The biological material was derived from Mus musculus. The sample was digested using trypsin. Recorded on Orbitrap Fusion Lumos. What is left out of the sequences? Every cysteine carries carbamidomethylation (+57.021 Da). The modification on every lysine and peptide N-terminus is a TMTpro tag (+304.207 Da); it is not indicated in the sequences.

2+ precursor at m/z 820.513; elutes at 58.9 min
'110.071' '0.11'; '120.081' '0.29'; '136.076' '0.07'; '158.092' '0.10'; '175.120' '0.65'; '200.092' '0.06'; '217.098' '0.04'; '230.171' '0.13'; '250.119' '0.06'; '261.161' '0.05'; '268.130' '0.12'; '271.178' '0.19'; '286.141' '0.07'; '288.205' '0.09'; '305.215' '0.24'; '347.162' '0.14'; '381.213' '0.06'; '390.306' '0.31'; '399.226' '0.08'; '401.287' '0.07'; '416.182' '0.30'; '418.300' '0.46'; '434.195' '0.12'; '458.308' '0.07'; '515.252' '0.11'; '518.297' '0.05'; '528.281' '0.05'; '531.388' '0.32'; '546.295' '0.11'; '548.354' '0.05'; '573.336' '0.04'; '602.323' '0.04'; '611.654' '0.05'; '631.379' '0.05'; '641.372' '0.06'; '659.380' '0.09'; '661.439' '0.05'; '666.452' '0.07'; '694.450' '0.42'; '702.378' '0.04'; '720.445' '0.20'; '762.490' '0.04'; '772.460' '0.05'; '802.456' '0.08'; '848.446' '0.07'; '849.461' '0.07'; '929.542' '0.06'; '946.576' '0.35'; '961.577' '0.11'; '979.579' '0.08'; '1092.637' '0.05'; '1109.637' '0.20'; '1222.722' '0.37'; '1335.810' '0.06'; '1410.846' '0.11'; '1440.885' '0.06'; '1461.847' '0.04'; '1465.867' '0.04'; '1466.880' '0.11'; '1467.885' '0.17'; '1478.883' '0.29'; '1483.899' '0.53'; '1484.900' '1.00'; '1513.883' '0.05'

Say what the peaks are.
175.120 -> y1, 288.205 -> y2, 401.287 -> y3, 548.354 -> y4, 661.439 -> y5, 762.490 -> y6, 946.576 -> y8, 1109.637 -> y9, 1222.722 -> y10, 418.300 -> b1, 531.388 -> b2, 694.450 -> b3, 979.579 -> b6, 158.092 -> y1-NH3, 271.178 -> y2-NH3, 929.542 -> y8-NH3, 961.577 -> b6-H2O, 390.306 -> a1, 666.452 -> a3, 261.161 -> int(LF), 268.130 -> int(PST-H2O), 286.141 -> int(PST), 399.226 -> int(PSTL), 546.295 -> int(PSTLF), 659.380 -> int(PSTLFL), 120.081 -> immonium F, 136.076 -> immonium Y, 305.215 -> tag ion

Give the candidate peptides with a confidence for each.
ILYPSTLFLLR (confidence 0.99)